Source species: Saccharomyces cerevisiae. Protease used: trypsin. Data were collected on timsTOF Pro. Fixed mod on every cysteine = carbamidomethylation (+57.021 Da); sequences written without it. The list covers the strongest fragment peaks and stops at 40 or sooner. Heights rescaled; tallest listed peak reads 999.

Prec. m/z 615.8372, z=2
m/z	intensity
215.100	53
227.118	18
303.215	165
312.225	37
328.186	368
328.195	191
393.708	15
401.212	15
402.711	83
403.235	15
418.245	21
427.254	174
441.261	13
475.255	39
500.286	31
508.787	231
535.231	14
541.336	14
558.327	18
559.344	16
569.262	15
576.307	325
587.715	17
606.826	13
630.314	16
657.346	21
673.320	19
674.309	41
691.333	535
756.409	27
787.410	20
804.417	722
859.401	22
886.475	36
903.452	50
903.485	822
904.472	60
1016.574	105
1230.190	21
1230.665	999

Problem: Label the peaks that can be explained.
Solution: 303.215 is y(2), 418.245 is y(3), 475.255 is y(4), 576.307 is y(5), 691.333 is y(6), 804.417 is y(7), 402.711 is y(7)++, 903.485 is y(8), 1016.574 is y(9), 508.787 is y(9)++, 558.327 is y(10)++, 215.100 is b(2), 328.186 is b(3), 427.254 is b(4), 756.409 is b(7), 401.212 is y(3)-NH3, 673.320 is y(6)-H2O, 674.309 is y(6)-NH3, 393.708 is y(7)-H2O++, 606.826 is precursor-H2O++, 1230.665 is precursor, 312.225 is internal VIV

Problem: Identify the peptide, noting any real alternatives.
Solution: DVIVIDTGDKR
Posterior probability: 0.99
Not ruled out: none in contention

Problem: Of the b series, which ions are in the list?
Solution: b2, b3, b4 and b7.

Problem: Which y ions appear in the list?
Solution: y2, y3, y4, y5, y6, y7, y8, y9 and y10.

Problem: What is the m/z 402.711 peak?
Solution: At m/z 402.711 the ion is y(7)++, which denotes the last 7 residues (IDTGDKR), charge 2+.